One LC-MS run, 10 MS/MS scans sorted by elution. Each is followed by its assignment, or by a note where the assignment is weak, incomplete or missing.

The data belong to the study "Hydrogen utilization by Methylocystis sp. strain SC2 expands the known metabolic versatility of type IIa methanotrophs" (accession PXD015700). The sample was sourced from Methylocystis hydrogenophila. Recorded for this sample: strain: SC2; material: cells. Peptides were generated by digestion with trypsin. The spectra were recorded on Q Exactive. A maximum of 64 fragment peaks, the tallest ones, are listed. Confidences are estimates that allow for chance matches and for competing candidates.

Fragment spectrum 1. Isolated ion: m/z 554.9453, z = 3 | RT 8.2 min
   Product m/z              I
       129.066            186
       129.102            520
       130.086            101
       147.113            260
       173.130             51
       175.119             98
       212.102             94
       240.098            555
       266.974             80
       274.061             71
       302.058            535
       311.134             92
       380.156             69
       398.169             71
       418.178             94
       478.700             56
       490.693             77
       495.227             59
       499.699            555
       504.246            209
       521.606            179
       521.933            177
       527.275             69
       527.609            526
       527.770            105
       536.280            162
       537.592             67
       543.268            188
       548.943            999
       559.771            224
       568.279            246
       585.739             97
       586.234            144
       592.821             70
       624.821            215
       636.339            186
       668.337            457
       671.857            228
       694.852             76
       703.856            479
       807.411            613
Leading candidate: QQASIQGM[+15.9949]EERNKK - probable, 90%
Molecular formula: C66H115N23O25S
Bonds covered: 6 of 13
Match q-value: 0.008
Explained peaks:
147.113 → y1 +K
504.246 → y8^2+
568.279 → y9^2+ +Q
624.821 → y10^2+ +I
668.337 → y11^2+ +S
703.856 → y12^2+ +A
129.102 → y1-H2O
130.086 → y1-NH3
536.280 → y9-CH4SO^2+
559.771 → y9-NH3^2+
592.821 → y10-CH4SO^2+
636.339 → y11-CH4SO^2+
671.857 → y12-CH4SO^2+
694.852 → y12-H2O^2+
240.098 → b2-NH3
311.134 → b3-NH3
398.169 → b4-NH3
548.943 → prec-H2O^3+

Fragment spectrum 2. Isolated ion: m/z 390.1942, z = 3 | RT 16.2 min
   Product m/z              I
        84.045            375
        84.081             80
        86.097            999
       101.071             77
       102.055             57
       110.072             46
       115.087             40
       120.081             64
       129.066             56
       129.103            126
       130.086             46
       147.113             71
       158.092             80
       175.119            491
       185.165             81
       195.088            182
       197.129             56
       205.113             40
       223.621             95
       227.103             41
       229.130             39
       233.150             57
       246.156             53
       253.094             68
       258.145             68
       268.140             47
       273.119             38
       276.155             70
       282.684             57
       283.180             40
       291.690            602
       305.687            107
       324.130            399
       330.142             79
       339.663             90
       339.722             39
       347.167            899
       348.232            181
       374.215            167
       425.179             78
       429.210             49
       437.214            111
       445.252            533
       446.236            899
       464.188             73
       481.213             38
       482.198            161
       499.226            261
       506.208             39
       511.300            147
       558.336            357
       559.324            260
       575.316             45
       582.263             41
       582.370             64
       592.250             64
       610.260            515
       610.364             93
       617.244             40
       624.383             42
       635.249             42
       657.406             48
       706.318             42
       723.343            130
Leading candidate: GHETGQIVGDR - secure, 99%
Molecular formula: C47H77N17O18
Bonds covered: 8 of 10
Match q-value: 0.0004
Explained peaks:
175.119 → y1 +R
347.167 → y3 +GD
446.236 → y4 +V
223.621 → y4^2+
559.324 → y5 +I
195.088 → b2 +GH
324.130 → b3 +E
425.179 → b4 +T
482.198 → b5 +G
610.260 → b6 +Q
723.343 → b7 +I
158.092 → y1-NH3
273.119 → y2-NH3
330.142 → y3-NH3
429.210 → y4-NH3
464.188 → b5-H2O
592.250 → b6-H2O
706.318 → b7-NH3
582.263 → a6
84.045 → imm E-H2O
86.097 → imm L/I
101.071 → imm Q
102.055 → imm E
110.072 → imm H

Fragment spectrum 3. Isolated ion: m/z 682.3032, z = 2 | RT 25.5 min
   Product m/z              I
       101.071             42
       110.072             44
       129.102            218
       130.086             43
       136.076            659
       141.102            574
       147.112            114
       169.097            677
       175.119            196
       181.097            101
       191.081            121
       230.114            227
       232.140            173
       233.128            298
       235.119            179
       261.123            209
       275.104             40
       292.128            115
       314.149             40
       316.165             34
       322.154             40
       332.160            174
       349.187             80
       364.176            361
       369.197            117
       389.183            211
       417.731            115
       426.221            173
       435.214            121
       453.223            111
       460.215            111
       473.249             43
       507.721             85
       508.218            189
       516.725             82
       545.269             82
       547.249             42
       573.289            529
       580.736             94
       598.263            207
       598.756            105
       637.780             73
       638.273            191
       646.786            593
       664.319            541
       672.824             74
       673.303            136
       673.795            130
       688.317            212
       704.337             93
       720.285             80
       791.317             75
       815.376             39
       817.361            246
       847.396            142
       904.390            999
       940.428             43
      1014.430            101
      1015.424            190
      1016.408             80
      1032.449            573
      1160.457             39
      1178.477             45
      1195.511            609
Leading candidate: not identified

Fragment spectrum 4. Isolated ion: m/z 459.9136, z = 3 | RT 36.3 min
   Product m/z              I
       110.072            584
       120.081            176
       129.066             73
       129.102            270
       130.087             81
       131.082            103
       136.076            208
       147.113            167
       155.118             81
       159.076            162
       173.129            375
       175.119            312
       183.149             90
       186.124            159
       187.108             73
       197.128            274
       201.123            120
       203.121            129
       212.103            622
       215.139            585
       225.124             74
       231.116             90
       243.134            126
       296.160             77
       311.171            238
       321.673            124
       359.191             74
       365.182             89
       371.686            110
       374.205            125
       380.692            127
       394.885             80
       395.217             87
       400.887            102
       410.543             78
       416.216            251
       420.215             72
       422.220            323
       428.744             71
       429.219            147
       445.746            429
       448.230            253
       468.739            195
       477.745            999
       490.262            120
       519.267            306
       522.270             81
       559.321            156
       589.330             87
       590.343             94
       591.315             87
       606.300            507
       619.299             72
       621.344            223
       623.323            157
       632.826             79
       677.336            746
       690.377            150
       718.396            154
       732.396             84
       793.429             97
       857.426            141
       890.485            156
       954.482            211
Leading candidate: IPNVPPHTVTM[+15.9949]R - secure, 99%
Molecular formula: C60H100N18O17S
Bonds covered: 8 of 11
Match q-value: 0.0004
Explained peaks:
175.119 → y1 +R
212.103 → y3^2+ +TM[+15.9949]
522.270 → y4 +V
623.323 → y5 +T
380.692 → y6^2+ +H
857.426 → y7 +P
429.219 → y7^2+
954.482 → y8 +P
477.745 → y8^2+
632.826 → y11^2+ +PNV
422.220 → y11^3+
559.321 → y5-CH4SO
371.686 → y6-H2O^2+
793.429 → y7-CH4SO
420.215 → y7-H2O^2+
890.485 → y8-CH4SO
445.746 → y8-CH4SO^2+
468.739 → y8-H2O^2+
183.149 → a2
311.171 → int. PNV
110.072 → imm H

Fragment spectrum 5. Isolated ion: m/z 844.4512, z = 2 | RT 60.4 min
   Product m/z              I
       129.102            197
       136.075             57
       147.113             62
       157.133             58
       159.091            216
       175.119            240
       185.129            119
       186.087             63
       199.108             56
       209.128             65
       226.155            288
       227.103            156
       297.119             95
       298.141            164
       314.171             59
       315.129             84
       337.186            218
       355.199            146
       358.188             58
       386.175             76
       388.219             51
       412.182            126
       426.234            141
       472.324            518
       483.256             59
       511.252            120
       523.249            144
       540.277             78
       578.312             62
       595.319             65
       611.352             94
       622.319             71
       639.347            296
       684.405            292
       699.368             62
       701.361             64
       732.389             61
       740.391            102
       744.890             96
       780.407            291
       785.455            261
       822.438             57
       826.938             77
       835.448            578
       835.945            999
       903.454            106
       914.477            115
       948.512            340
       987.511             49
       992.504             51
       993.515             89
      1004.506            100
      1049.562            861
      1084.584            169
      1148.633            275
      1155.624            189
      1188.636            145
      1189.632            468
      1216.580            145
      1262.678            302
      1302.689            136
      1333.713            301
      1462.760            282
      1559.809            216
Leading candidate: KPEANVTYTPDALLR - secure, 99%
Molecular formula: C75H122N20O24
Bonds covered: 11 of 14
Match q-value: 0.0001
Explained peaks:
175.119 → y1 +R
472.324 → y4 +ALL
684.405 → y6 +PD
785.455 → y7 +T
948.512 → y8 +Y
1049.562 → y9 +T
1148.633 → y10 +V
1262.678 → y11 +N
1333.713 → y12 +A
1462.760 → y13 +E
1559.809 → y14 +P
780.407 → y14^2+
226.155 → b2 +KP
355.199 → b3 +E
426.234 → b4 +A
540.277 → b5 +N
639.347 → b6 +V
740.391 → b7 +T
903.454 → b8 +Y
1004.506 → b9 +T
1216.580 → b11 +PD
209.128 → b2-NH3
337.186 → b3-H2O
523.249 → b5-NH3
622.319 → b6-NH3
611.352 → a6
835.448 → prec-H2O^2+
835.945 → prec-NH3^2+
157.133 → int. AL-CO
185.129 → int. AL
186.087 → int. AN
199.108 → int. TP
227.103 → int. PE
297.119 → int. EAN-H2O
298.141 → int. PEA
315.129 → int. EAN
412.182 → int. PEAN
511.252 → int. PEANV
136.075 → imm Y

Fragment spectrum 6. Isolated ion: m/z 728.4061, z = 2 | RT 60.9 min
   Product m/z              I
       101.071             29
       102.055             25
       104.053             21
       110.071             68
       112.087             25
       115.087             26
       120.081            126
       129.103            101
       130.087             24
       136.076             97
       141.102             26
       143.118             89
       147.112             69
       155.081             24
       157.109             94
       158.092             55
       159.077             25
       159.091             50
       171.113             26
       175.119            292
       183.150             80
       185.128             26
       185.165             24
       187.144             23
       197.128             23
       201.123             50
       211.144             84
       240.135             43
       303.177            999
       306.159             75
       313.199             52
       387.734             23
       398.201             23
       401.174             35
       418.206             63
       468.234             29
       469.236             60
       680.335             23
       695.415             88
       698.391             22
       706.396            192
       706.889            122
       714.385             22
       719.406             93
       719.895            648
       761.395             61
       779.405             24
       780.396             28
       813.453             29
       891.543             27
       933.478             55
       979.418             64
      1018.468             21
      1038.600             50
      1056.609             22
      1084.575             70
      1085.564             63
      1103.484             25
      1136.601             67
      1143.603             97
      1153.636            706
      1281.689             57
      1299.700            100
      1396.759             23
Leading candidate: RGVPIATPVFDGAR - secure, 99%
Molecular formula: C65H106N20O18
Bonds covered: 8 of 13
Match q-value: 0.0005
Explained peaks:
175.119 → y1 +R
303.177 → y3 +GA
418.206 → y4 +D
761.395 → y7 +PVF
933.478 → y9 +AT
1143.603 → y11 +PI
1299.700 → y13 +GV
313.199 → b3 +RGV
695.415 → b7
891.543 → b9 +PV
1038.600 → b10 +F
1153.636 → b11 +D
1281.689 → b13 +GA
157.109 → y1-H2O
158.092 → y1-NH3
401.174 → y4-NH3
387.734 → b8-H2O^2+
1136.601 → b11-NH3
719.406 → prec-H2O^2+
719.895 → prec-NH3^2+
183.150 → int. PI-CO
185.128 → int. IA
197.128 → int. VP
211.144 → int. PI
112.087 → imm R-NH3
120.081 → imm F

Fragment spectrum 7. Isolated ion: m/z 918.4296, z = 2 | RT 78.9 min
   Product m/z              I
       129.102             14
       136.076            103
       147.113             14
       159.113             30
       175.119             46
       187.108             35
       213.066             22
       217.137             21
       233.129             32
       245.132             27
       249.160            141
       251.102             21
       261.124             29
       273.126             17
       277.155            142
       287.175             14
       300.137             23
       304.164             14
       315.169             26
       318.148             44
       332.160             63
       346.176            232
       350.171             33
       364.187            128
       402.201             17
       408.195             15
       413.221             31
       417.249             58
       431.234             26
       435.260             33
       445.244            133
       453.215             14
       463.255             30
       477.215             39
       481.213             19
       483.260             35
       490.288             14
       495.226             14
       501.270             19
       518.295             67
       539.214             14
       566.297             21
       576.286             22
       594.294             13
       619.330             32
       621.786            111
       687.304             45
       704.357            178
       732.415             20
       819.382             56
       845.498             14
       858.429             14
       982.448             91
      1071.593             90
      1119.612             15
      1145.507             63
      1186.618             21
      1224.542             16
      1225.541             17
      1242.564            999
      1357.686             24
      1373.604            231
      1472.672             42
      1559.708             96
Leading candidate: not identified

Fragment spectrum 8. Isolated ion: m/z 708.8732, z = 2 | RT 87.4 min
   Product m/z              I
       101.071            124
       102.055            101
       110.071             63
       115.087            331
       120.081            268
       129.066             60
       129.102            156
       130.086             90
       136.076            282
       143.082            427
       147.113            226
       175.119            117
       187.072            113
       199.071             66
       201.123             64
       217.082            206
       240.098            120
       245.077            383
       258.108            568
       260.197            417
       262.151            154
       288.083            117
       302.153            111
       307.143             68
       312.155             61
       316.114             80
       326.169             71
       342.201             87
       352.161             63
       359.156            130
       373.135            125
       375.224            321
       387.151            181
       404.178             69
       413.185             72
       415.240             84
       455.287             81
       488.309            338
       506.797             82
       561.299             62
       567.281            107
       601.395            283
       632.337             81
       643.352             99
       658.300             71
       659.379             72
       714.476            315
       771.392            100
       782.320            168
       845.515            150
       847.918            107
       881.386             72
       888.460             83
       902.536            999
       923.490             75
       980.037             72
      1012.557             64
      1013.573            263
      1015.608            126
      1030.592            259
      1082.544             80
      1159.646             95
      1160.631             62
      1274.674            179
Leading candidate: not identified

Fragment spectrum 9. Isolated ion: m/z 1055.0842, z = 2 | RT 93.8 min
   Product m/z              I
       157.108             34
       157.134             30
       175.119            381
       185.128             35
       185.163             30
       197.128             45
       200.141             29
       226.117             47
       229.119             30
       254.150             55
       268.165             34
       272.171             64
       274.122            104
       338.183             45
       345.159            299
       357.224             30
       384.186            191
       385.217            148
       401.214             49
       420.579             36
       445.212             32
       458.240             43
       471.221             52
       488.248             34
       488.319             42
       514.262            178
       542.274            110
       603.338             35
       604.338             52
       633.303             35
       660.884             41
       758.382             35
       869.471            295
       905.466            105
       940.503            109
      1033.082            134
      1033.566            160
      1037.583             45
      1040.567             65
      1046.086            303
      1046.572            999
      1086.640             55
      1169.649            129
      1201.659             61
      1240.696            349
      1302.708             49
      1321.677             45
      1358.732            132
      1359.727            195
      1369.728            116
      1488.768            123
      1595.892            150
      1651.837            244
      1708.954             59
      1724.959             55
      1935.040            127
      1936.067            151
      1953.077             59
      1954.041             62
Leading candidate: RVEELIEAPVALLSTSPER - secure, 99%
Molecular formula: C92H157N25O31
Bonds covered: 12 of 18
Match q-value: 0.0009
Explained peaks:
175.119 → y1 +R
401.214 → y3 +PE
488.248 → y4 +S
1169.649 → y11
1240.696 → y12 +A
1369.728 → y13 +E
1595.892 → y15 +LI
1724.959 → y16 +E
1953.077 → y18 +VE
385.217 → b3 +RVE
514.262 → b4 +E
869.471 → b7 +LIE
940.503 → b8 +A
1037.583 → b9 +P
604.338 → b11^2+ +VA
660.884 → b12^2+ +L
1708.954 → b16
1935.040 → b18 +PE
157.108 → y1-H2O
384.186 → y3-NH3
471.221 → y4-NH3
357.224 → a3
1046.086 → prec-H2O^2+
1046.572 → prec-NH3^2+
157.134 → int. AL-CO
185.128 → int. AL
197.128 → int. PV
229.119 → int. VE
268.165 → int. APV

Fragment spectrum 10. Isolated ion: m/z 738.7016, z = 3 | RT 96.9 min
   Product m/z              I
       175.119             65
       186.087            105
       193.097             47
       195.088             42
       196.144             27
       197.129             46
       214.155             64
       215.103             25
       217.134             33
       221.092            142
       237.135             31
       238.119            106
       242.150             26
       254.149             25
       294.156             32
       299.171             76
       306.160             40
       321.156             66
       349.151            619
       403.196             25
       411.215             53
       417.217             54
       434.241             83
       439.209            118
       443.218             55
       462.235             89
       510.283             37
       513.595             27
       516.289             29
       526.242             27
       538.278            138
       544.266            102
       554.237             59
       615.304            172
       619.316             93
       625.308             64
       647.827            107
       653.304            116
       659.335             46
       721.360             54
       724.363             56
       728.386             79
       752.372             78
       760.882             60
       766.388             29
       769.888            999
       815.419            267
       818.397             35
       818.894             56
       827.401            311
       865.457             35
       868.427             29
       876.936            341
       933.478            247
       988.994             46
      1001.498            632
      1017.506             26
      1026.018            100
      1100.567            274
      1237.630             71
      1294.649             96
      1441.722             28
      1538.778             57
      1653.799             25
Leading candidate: unknown